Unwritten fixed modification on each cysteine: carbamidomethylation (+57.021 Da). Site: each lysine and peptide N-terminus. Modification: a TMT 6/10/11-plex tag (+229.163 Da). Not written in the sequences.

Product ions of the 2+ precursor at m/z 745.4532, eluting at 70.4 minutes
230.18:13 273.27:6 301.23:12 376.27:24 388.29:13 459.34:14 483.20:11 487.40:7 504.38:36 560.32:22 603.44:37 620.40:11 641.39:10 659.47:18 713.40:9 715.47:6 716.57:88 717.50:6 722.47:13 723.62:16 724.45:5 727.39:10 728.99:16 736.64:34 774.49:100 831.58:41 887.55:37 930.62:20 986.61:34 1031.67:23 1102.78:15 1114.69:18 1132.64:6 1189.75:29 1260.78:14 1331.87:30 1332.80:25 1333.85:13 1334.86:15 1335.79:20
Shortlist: {"ASATVDIVQK": "very strong"}
Mods: only the fixed ones | Formula: C60[13C]8H118N14[15N]2O20 | Cleavages seen: 9 of 9 | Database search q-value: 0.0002 | Taxon: Homo sapiens | Residues whose order the peaks leave open: none
Peak annotations:
230.18 13 n/a
273.27 6 a1
301.23 12 b1
376.27 24 y1
388.29 13 b2
459.34 14 b3
483.20 11 n/a
487.40 7 y2-NH3
504.38 36 y2
560.32 22 b4
603.44 37 y3
620.40 11 n/a
641.39 10 b5-H2O
659.47 18 b5
713.40 9 n/a
715.47 6 n/a
716.57 88 y4
717.50 6 y4 M+1
722.47 13 n/a
723.62 16 n/a
724.45 5 n/a
727.39 10 n/a
728.99 16 n/a
736.64 34 prec-H2O++
774.49 100 b6
831.58 41 y5
887.55 37 b7
930.62 20 y6
986.61 34 b8
1031.67 23 y7
1102.78 15 y8
1114.69 18 b9
1132.64 6 n/a
1189.75 29 y9
1260.78 14 n/a
1331.87 30 n/a
1332.80 25 n/a
1333.85 13 n/a
1334.86 15 n/a
1335.79 20 n/a

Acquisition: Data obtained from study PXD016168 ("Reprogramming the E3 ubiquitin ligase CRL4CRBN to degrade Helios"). Derived from Homo sapiens. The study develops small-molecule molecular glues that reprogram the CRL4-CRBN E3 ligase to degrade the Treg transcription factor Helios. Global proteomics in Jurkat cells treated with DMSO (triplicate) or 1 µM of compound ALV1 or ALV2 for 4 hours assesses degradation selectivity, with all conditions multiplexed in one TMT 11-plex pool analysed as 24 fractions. Sample details: run type: fraction series; strain: Jurkat; material: cells; health: T-cell acute lymphoblastic leukemia cell line; time: 4 hours; tmt channels: vehicle (DMSO) x3, ALV1 1 µM, ALV2 1 µM; fraction: 24. The proteins underwent trypsin digestion. Which instrument and fragmentation? Orbitrap Fusion Lumos and CID. Fragments were measured at unit resolution, so match them within 0.5 m/z.